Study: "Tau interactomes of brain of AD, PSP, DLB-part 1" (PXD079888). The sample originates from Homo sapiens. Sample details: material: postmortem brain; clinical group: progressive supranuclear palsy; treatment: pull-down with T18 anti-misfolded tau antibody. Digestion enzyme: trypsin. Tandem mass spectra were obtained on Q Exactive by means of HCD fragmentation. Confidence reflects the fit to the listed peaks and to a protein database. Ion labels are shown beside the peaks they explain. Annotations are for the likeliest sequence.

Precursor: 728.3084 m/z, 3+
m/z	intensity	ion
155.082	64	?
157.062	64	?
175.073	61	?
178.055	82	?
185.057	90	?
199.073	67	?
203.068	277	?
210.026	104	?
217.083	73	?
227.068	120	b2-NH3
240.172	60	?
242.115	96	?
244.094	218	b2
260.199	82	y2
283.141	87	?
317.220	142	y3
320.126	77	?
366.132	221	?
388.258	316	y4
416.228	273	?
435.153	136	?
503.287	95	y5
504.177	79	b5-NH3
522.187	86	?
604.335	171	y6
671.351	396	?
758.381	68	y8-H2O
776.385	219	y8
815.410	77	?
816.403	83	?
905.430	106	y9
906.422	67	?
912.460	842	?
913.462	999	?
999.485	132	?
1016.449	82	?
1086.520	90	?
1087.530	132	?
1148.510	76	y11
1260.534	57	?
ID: DQGGYTM[Oxidation]HQDQEGDTDAGLK via the M+1 peak
Confidence: moderate, 75%
Lower-ranked matches: DQGGYTM[Oxidation]HQ[Deamidated]DQEGDTDAGLK [very low, 5%]
Deamidation and a 13C precursor both add about 1 Da.